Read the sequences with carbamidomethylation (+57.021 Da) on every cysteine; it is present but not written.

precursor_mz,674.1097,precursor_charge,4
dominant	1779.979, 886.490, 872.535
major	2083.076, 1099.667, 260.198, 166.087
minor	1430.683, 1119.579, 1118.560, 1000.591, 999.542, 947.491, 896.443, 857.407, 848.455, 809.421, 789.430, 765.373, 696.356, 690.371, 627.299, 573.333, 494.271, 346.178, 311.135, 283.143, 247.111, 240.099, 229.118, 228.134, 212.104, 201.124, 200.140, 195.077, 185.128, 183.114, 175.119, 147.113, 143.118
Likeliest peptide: QQALAVSTDPEHRFELALQLGELK
Reliability: good
Mods: none
Chemical formula: C119H193N33O38
Matched intensity: 25%
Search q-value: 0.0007
From protein: Coatomer subunit beta' (copb2, Q6JWU7)
Position in protein: 632-655
Species: Danio rerio
Peak identities: y1 (147.113), b2-NH3 (240.099), y2 (260.198), b3-NH3 (311.135), b5-H2O (494.271), y21^3 (789.430), b9-H2O (896.443), y15 (1779.979), y18 (2083.076)

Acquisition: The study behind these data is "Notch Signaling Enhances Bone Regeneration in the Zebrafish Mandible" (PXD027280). This one is from Danio rerio. The sample: material: regenerating mandible tissue. The proteins underwent trypsin digestion. The instrument in this experiment was Q Exactive HF. Multiply charged fragments may be listed at their singly charged m/z, since the data were charge-deconvoluted.